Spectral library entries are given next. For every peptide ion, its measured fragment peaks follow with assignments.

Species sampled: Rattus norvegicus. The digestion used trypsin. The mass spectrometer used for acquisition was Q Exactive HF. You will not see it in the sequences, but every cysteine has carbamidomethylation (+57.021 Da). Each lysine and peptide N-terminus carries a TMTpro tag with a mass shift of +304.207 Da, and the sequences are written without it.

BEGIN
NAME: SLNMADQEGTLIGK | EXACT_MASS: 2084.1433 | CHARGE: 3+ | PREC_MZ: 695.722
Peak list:
508.342	999 = y2
619.374	611 = b3
1215.724	524
110.071	503
821.452	495 = b5
750.415	468 = b4
621.426	459 = y3
936.479	452 = b6
1474.824	430
1314.793	415
451.320	374 = y1
631.411	366
939.576	324
1052.662	283
136.076	268
440.283	219
707.439	201
1326.865	185
305.215	183 = tag ion
778.479	174
2344.287	173
1193.580	171 = b8
230.170	160
1064.537	150 = b7
1383.816	147
1605.864	141
2255.241	131
636.401	125
233.180	110
1446.829	105
626.348	101
734.511	100 = y4
388.288	96
1169.739	95
323.225	93
895.484	91
2410.276	78
120.081	77
2438.262	75
1333.639	75 = b10-18
505.331	72 = b2
1165.725	72
244.093	71
598.353	65
1187.729	65
739.430	61
1514.858	61
555.310	57
392.247	57 = b1
1718.946	56
232.177	54
581.362	53
258.109	52
892.579	51 = y6
367.202	51
507.339	50
534.357	49
576.371	49
1805.978	49
722.421	49 = a4
783.453	48
252.109	47
1286.800	46
2274.254	45
END
How sure: almost certain

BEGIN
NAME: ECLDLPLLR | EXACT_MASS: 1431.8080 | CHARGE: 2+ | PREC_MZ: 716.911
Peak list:
1275.692	999
1271.679	924
1432.821	920 = precursor
611.424	756 = y5
822.400	403 = b4
451.320	276
175.119	245 = y1
120.081	224
110.071	212
775.464	198
935.484	180 = b5
305.215	169 = tag ion
323.225	160
1992.018	139
1258.670	134
230.170	132
546.363	126
418.299	126
999.567	124 = y8
136.076	115
348.257	114
1254.654	112
1017.591	104
498.341	94 = y4
452.283	92
233.180	83
1989.006	82
1300.679	80
434.257	73 = b1
217.082	63
647.406	63
1303.686	63
1272.135	61
440.284	59
481.313	57 = y4-17
159.092	57
598.390	57
508.342	57
629.395	56
1275.153	53
1367.892	52
1044.633	51
388.288	50
1203.654	50
1171.699	49
954.472	47
957.482	46
650.417	45
211.144	45
707.371	44 = b3
1072.631	43
891.476	43
1481.675	42
1200.643	42
594.288	42 = b2
271.177	42 = y2-17
1145.624	42 = b7
489.337	41
709.425	40 = y6-17
183.149	39
379.228	39
602.421	38
763.416	37
467.242	36
END
How sure: almost certain

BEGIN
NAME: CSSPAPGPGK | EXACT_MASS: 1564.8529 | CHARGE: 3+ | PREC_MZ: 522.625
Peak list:
605.394	999 = y3
662.416	617 = y4
508.341	543 = y2
639.309	473 = b3
807.399	441 = b5
759.468	426 = y5
621.299	339 = b3-18
779.404	270 = a5
451.320	207 = y1
155.081	190 = int(PG)
465.244	143 = b1
110.071	142
552.277	115 = b2
305.214	106 = tag ion
323.225	99
611.314	93 = a3
230.170	85
603.288	65
233.180	52
718.351	48 = b4-18
534.267	42 = b2-18
388.288	42
141.102	41 = int(PA-28)
674.361	40
1764.913	37
443.254	36
961.473	33 = b7
736.362	31 = b4
169.097	30 = int(PA)
1772.934	30
598.331	29
302.699	28
775.500	28
136.076	28
943.462	27 = b7-18
927.539	26
437.250	26 = a1
634.330	25
609.301	24
507.339	24
708.367	24 = a4
232.177	24
587.347	24
322.241	22
638.306	21
602.343	21
175.119	20
706.351	20
661.414	19
233.126	19
524.283	19 = a2
678.446	18
222.132	18
525.265	18
662.324	18
791.367	17
219.129	17
331.667	16
116.016	16
789.387	16 = b5-18
139.050	15
702.447	15
116.071	15
806.395	15
END
How sure: almost certain